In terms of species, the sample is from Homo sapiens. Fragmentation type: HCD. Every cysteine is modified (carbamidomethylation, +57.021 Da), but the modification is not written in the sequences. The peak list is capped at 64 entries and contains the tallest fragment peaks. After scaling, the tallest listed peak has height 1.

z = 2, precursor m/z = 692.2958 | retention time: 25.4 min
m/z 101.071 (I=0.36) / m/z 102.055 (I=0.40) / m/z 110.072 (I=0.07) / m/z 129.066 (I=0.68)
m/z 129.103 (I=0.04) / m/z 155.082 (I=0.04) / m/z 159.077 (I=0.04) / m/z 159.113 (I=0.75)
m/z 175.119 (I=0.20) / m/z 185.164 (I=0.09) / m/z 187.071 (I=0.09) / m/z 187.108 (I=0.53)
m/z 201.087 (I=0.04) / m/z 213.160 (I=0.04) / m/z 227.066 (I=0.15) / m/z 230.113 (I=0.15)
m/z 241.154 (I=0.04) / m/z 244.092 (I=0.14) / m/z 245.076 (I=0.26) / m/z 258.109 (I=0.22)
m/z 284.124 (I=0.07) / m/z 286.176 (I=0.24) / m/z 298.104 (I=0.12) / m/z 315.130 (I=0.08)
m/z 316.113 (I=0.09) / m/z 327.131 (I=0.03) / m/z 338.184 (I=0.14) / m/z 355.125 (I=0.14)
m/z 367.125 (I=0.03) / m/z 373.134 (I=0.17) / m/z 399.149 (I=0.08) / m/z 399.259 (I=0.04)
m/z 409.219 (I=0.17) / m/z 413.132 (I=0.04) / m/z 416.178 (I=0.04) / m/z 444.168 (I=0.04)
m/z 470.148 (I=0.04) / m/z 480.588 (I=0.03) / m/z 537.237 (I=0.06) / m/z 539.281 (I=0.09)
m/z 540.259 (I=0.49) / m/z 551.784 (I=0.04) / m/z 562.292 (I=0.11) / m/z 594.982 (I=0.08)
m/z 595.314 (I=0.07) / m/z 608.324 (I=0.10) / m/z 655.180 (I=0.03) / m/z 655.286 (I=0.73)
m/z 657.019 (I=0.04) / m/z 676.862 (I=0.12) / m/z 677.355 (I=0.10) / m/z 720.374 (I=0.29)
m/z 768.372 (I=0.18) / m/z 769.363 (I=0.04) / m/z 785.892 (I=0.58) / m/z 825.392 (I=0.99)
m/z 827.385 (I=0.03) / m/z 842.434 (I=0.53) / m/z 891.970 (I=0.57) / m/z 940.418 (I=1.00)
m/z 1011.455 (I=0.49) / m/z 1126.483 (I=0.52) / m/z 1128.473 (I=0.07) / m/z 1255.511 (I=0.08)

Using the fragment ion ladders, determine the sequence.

In neutral form, the 2+ precursor at m/z 692.2958 has a mass of 1382.577 Da.

Here is the y series, read from the C-terminus and starting from water plus a proton (19.018):
y1 175.119: +156.101 = R
y2 338.184: +163.065 = Y
y3 409.219: +71.035 = A
y4 540.259: +131.040 = M
y5 655.286: +115.027 = D
y6 768.372: +113.086 = L/I
y7 825.392: +57.020 = G
y8 940.418: +115.026 = D
y9 1011.455: +71.037 = A
y10 1126.483: +115.028 = D
Delta (MH+ - last y): 257.10 = tentatively A + W, or C(+57.02) + P, or E + Q, order unknown

b series, N-terminal end first, starting from the mass of a proton (1.007):
b? 129.066: +128.059 = tentatively Q, or A + G, order unknown
b? 258.109: +129.043 = E
b? 373.134: +115.025 = D
b? 444.168: +71.034 = A

So far the sequence reads [128.059 Da]EDADGLDMAYR, with masses in place of the unread parts. Any L could be I.

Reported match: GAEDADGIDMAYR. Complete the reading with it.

- GA: calculated 128.059, observed 128.059
Calculated mass 1382.577 Da; observed 1382.577 Da.

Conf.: 99%
Annotation:
ion	m/z
y1	175.12
y2	338.18
y3	409.22
y4	540.26
y5	655.29
y6	768.37
y7	825.39
y8	940.42
y9	1011.46
y10	1126.48
b2	129.07
b3	258.11
b4	373.13
b5	444.17
b4-H2O	355.13
a2	101.07
a3	230.11
a5	416.18
int(DA-CO)	159.08
int(DA)	187.07
int(AE)	201.09
int(ED-H2O)	227.07
int(ADG)	244.09
int(ED)	245.08
int(AED-H2O)	298.10
int(AED)	316.11
Imm-E	102.06